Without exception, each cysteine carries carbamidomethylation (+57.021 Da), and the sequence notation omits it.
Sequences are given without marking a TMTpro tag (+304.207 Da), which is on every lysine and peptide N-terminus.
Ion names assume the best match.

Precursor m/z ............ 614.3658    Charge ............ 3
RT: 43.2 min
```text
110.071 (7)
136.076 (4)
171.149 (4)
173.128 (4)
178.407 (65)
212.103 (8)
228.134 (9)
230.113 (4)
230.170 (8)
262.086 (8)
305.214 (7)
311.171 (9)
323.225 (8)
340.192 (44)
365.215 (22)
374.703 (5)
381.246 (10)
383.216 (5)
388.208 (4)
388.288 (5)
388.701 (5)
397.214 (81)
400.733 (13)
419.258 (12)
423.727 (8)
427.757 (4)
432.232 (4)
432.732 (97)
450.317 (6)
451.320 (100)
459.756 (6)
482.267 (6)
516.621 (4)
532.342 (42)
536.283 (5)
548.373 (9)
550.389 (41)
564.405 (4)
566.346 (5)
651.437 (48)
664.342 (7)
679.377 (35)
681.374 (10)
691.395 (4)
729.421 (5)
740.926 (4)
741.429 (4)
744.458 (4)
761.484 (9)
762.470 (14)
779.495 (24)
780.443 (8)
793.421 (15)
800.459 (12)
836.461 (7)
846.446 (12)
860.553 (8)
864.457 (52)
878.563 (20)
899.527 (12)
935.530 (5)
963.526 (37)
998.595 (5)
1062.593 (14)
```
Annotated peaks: y1 (451.320) | y2 (550.389) | y3 (651.437) | y4 (779.495) | y5 (878.563) | b1 (419.258) | b2 (532.342) | b3 (679.377) | b4 (793.421) | b5 (864.457) | b6 (963.526) | b7 (1062.593) | y4-H2O (761.484) | y4-NH3 (762.470) | y4-H2O(2+) (381.246) | y5-H2O (860.553) | b4-CH4SO (729.421) | b5-CH4SO (800.459) | b5-H2O (846.446) | b6-CH4SO (899.527) | b7-CH4SO (998.595) | a5 (836.461) | a6 (935.530) | internal-QT-H2O (212.103) | internal-VQ (228.134) | internal-QT (230.113) | internal-M[Oxidation]N (262.086) | whole tag (305.214)
Likeliest peptide: NLM[Oxidation]NAVVQTVK (confidence 0.99)
Calculated mass: 1840.0737 Da
Explained intensity: 54%
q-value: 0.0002
Precursor neutral mass: 1840.076 Da

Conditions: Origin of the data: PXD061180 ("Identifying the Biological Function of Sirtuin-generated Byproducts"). This one is from Homo sapiens. Recorded for this sample: strain: HCT116; material: cell lysate; extract: soluble fraction after 48-58 °C heat gradient; multiplexed treatments: water control, O-acetyl-ADP-ribose, ADP-ribose, nicotinamide, NAD, AMP (1 mM each). Proteins were digested with trypsin. Recorded with HCD fragmentation (instrument: Orbitrap Fusion Lumos).